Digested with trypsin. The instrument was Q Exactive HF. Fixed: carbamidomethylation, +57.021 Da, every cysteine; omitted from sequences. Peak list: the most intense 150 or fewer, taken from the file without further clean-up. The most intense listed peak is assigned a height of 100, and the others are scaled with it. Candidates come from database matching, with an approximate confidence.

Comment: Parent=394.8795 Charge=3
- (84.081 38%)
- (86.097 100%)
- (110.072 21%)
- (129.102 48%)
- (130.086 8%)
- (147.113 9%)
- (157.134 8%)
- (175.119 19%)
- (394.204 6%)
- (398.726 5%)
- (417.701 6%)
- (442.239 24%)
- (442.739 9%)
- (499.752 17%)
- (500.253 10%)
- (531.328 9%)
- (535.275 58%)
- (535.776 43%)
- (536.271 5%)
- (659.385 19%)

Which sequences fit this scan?
IADSHQKVER (very strong, 99%)

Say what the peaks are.
- 86.097: L/I immonium
- 535.275: y9^2+
- 535.776: y9^2+ isotope
- 84.081: K-NH3 immonium
- 442.239: y7^2+
- 110.072: H immonium
- 175.119: y1
- 659.385: y5
- 499.752: y8^2+
- 500.253: y8^2+ isotope
- 531.328: y4
- 442.739: y7^2+ isotope
- 157.134: a2
- 398.726: y6^2+

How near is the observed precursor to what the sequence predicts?
Using the theoretical m/z of 394.8790, one obtains an error of +1.2 ppm.

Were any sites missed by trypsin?
Total missed: 1 (after K7).

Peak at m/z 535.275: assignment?
The signal at m/z 535.275 corresponds to y9^2+, namely the last 9 residues (ADSHQKVER), charge 2+.